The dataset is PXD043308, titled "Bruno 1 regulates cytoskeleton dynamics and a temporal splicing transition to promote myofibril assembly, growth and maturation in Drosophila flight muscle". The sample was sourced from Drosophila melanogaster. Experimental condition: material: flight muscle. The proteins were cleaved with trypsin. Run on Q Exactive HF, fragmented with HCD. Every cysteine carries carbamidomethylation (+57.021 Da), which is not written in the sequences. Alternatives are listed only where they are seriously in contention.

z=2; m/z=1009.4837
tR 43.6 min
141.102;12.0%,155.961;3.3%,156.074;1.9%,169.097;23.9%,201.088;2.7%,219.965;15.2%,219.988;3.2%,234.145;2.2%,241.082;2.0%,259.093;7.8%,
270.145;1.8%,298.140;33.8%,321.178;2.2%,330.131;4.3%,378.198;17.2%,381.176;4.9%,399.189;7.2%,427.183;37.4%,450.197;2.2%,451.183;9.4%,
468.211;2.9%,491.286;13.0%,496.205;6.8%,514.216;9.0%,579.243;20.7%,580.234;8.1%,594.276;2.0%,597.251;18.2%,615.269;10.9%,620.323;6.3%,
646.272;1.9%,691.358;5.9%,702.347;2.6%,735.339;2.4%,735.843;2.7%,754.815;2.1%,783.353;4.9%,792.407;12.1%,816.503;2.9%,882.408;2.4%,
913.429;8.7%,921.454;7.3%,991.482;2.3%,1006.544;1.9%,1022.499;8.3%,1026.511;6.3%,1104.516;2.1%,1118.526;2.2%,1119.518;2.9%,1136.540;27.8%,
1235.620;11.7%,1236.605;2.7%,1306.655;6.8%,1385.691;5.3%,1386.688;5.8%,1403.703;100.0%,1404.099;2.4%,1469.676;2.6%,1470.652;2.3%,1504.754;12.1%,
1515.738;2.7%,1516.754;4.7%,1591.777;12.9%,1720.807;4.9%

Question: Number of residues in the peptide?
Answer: 20 residues.

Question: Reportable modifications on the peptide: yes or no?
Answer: Negative.

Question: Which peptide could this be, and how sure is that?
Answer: PAEESTPAVNTETAEIGSSK (0.99)

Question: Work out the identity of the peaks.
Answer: 141.10 a2, 169.10 b2, 201.09 internal AE, 234.15 y2, 241.08 internal EE-H2O, 259.09 internal EE, 270.15 a3, 298.14 b3, 321.18 y3, 330.13 internal AEE, 378.20 y4, 399.19 a4, 427.18 b4, 491.29 y5, 496.21 b5-H2O, 514.22 b5, 597.25 b6-H2O, 615.27 b6, 620.32 y6, 691.36 y7, 702.35 y14++, 783.35 b8, 792.41 y8, 882.41 b9, 921.45 y9, 1022.50 y10, 1118.53 y11-H2O, 1119.52 y11-NH3, 1136.54 y11, 1235.62 y12, 1306.66 y13, 1385.69 y14-H2O, 1386.69 y14-NH3, 1403.70 y14, 1504.75 y15, 1591.78 y16, 1720.81 y17

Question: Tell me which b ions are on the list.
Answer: b2, b3, b4, b5, b6, b8 and b9.